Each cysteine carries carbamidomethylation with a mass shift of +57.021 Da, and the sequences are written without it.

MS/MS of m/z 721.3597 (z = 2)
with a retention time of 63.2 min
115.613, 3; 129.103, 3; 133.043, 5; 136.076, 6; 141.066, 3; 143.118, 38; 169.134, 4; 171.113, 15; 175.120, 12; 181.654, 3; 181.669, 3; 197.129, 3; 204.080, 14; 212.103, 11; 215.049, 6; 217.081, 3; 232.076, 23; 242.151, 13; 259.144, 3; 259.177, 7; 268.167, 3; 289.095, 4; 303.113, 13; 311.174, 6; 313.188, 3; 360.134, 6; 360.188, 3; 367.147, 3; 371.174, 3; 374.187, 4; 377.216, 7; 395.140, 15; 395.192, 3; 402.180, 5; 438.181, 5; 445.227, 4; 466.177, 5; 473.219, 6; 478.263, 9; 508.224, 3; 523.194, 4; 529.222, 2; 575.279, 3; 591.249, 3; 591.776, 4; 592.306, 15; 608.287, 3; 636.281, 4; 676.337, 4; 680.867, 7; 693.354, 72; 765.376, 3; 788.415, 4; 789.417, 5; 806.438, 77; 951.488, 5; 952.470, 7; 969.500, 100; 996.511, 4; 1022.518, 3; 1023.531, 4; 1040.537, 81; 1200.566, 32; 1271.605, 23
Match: GIACAYLTNTTTR (0.99)
PTMs: only the fixed ones | Formula: C60H100N18O21S | Calculated mass: 1440.7031 Da | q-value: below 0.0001 | From protein: Haloacid dehalogenase-like hydrolase domain-containing protein 2 (Rv1225c, O33221) | Protein positions: 40-52 | Organism: Mycobacterium tuberculosis | Measured neutral mass: 1440.705 Da
Ions assigned:
imm. C(cam)	133.043
imm. Y	136.076
a2+	143.118
b2+	171.113
y1+	175.120
internal AC-CO	204.080
internal AC	232.076
b3+	242.151
y2-NH3+	259.144
internal ACA	303.113
y3-NH3+	360.188
a4+	374.187
y3+	377.216
internal CAY	395.140
b4+	402.180
internal ACAY	466.177
b5+	473.219
y4+	478.263
internal CAYL	508.224
y5-NH3+	575.279
y10-H2O++	591.776
y5+	592.306
a6+	608.287
b6+	636.281
y6+	693.354
y7-NH3+	789.417
y7+	806.438
y8-H2O+	951.488
y8-NH3+	952.470
y8+	969.500
y9-H2O+	1022.518
y9+	1040.537
y10+	1200.566
y11+	1271.605

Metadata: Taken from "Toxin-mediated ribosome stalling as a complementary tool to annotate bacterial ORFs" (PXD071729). The sample analysed here came from Mycobacterium tuberculosis H37Rv. The digest was prepared with trypsin. MS instrument: Orbitrap Eclipse.